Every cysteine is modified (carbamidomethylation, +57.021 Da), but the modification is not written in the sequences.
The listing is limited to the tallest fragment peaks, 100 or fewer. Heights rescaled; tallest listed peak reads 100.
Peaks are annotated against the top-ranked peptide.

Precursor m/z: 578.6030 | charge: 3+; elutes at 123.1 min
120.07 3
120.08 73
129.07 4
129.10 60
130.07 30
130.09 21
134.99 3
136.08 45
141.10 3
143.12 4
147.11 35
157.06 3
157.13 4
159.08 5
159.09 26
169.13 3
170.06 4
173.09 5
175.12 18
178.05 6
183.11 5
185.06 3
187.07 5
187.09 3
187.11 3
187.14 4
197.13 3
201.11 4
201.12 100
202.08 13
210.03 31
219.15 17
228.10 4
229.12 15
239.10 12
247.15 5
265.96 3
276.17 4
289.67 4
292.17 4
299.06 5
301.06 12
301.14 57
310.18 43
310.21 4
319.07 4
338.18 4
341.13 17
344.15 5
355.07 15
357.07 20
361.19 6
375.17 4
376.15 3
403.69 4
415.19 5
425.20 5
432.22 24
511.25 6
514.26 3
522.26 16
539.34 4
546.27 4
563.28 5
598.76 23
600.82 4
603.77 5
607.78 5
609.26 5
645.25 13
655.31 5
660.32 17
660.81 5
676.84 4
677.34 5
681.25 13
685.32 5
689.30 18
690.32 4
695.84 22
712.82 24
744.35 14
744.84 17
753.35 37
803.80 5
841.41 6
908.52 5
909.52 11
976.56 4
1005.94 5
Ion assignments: y1-H2O+ 129.10, y1-NH3+ 130.09, Imm-Y 136.08, y1+ 147.11, a2+ 201.12, b2+ 229.12, y2-H2O+ 292.17, y2+ 310.18, b3+ 344.15, internal YPD 376.15, b4+ 415.19, y3+ 425.20, y4+ 522.26, y10++ 603.77, y11++ 660.32, b6+ 681.25, y5+ 685.32, y12++ 695.84, y13-H2O++ 744.35, y13-NH3++ 744.84, y13++ 753.35, y7+ 841.41
Leading candidate: DLDALDIVGVYPDYK with a calcium ion in place of two protons (+37.947 Da) (unlocalised) (fairly confident)
Measured neutral mass: 1732.787 Da

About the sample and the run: The protein sample was treated with trypsin for digestion. Which instrument? Q Exactive.